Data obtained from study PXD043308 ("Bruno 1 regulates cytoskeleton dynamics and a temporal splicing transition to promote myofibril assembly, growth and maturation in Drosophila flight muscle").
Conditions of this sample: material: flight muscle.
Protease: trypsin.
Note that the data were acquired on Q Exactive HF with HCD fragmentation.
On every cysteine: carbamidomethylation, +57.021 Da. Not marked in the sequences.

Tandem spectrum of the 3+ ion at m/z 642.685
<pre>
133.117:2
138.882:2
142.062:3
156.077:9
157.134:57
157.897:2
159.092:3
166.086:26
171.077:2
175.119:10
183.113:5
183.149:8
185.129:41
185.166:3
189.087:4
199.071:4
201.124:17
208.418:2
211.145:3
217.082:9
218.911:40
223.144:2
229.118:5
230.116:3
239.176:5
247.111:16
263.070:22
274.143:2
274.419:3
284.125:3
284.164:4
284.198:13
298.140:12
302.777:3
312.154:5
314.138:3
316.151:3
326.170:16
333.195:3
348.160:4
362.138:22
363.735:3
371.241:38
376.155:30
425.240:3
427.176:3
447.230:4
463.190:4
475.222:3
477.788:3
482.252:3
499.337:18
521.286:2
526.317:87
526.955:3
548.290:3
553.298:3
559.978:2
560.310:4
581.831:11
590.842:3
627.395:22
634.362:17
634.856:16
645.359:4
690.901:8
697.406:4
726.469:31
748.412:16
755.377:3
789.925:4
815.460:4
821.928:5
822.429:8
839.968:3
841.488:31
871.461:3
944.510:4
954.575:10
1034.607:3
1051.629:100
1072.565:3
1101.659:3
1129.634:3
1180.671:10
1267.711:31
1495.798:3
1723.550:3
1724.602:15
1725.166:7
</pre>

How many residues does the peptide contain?
The peptide has 17 residues.

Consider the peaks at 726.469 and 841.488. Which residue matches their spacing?
The gap is 115.019, which matches aspartate (D), residue mass 115.027.

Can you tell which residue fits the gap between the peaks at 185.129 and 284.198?
A gap of 99.069 fits valine (V), residue mass 99.068.

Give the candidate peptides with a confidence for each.
ALVM[Oxidation]DISEPLDVQKPVR
Match probability: 99%

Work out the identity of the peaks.
y1 175.12
y3 371.24
y4 499.34
y5 627.40
y6 726.47
y6^2 363.74
y7 841.49
y8 954.58
y8^2 477.79
y9 1051.63
y9^2 526.32
y10 1180.67
y10^2 590.84
y11 1267.71
y11^2 634.36
y12^2 690.90
y13^2 748.41
y14^2 821.93
y14^3 548.29
y15^2 871.46
b2 185.13
b3 284.20
y9-17 1034.61
y10-18^2 581.83
y14-64^2 789.93
a2 157.13
internal IS-18 183.11
internal PL-28 183.15
internal SE-28 189.09
internal SE-18 199.07
internal IS 201.12
internal PL 211.15
internal SE 217.08
internal DI 229.12
internal VM[Oxidation] 247.11
internal M[Oxidation]D 263.07
internal DIS-18 298.14
internal SEP 314.14
internal DIS 316.15
internal PLD 326.17
internal VM[Oxidation]D 362.14
internal M[Oxidation]DI 376.16
internal PLDV 425.24
internal M[Oxidation]DIS 463.19
internal LVM[Oxidation]D 475.22
internal PLDVQ 553.30
y14^2+i 822.43